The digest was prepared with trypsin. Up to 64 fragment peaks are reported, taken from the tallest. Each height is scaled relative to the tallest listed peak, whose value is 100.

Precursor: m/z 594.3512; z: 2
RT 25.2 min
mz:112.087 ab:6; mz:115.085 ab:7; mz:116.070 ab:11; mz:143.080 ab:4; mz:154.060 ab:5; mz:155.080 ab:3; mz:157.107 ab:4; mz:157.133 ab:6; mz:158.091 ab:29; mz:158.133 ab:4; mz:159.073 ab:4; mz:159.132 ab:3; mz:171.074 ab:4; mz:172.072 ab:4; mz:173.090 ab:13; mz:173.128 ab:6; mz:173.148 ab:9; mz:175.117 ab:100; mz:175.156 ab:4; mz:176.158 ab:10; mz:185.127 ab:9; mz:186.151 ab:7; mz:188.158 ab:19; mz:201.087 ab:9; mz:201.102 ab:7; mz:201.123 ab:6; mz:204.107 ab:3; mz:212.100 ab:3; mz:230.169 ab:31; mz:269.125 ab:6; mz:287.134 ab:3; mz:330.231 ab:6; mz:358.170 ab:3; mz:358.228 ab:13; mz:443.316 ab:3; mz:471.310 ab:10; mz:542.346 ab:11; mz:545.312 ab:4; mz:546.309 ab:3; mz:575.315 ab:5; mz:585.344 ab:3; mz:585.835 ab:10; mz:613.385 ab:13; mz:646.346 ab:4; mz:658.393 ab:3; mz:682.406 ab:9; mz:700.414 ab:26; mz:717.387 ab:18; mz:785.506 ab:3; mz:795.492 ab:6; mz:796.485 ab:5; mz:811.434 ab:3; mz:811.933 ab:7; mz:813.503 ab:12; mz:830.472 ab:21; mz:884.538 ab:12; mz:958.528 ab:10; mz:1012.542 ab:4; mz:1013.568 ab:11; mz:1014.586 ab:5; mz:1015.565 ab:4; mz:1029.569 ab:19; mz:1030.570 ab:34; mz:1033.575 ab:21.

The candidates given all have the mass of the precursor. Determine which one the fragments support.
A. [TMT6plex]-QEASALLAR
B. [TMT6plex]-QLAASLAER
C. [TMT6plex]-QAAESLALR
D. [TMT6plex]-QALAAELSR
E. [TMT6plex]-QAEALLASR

The peptide is [TMT6plex]-QLAASLAER (B).

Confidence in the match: almost certain
What each peak is: 175.117 = y1+; 230.169 = intact tag; 158.091 = y1-NH3+; 700.414 = b5+; 830.472 = y8+; 717.387 = y7+; 613.385 = b4+; 358.228 = b1+; 173.090 = internal AE-CO; 884.538 = b7+; 813.503 = b6+; 1013.568 = b8+; 542.346 = b3+; 585.835 = prec-NH3++; 471.310 = b2+; 185.127 = internal LA; 682.406 = b5-H2O+; 201.087 = internal AE; 115.085 = internal AA-CO; 795.492 = b6-H2O+; 201.123 = internal SL; 330.231 = a1+; 173.128 = internal SL-CO; 112.087 = imm(R-NH3); 157.133 = internal LA-CO; 796.485 = b6-NH3+; 575.315 = y5+; 646.346 = y6+; 143.080 = internal AA; 157.107 = y1-H2O+; 785.506 = a6+; 358.170 = y3-NH3+; 585.344 = prec-H2O++; 443.316 = a2+; 287.134 = y2-NH3+